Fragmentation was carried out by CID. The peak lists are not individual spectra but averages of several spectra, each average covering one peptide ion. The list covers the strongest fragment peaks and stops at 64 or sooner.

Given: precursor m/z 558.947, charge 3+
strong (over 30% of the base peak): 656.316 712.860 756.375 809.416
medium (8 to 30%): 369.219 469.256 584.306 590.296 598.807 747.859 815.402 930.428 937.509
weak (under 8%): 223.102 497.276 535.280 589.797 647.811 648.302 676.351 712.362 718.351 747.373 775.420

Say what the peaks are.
{"y3": 369.219, "y4": 497.276, "y5": 584.306, "y6": 712.362, "y7": 809.416, "y8": 937.509, "y8(2+)": 469.256, "y10(2+)": 598.807, "y11(2+)": 656.316, "y12(2+)": 712.860, "y13(2+)": 756.375, "y10-H2O(2+)": 589.797, "y10-NH3(2+)": 590.296, "y11-NH3(2+)": 647.811, "y13-H2O(2+)": 747.373, "y13-NH3(2+)": 747.859, "a2": 223.102, "y11-NH3(2+) iso1": 648.302}

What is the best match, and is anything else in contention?
YSIDQMKPQSQPPR
How sure: secure

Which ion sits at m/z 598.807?
At m/z 598.807 the ion is y10(2+), which denotes the last 10 residues (QMKPQSQPPR), charge 2+.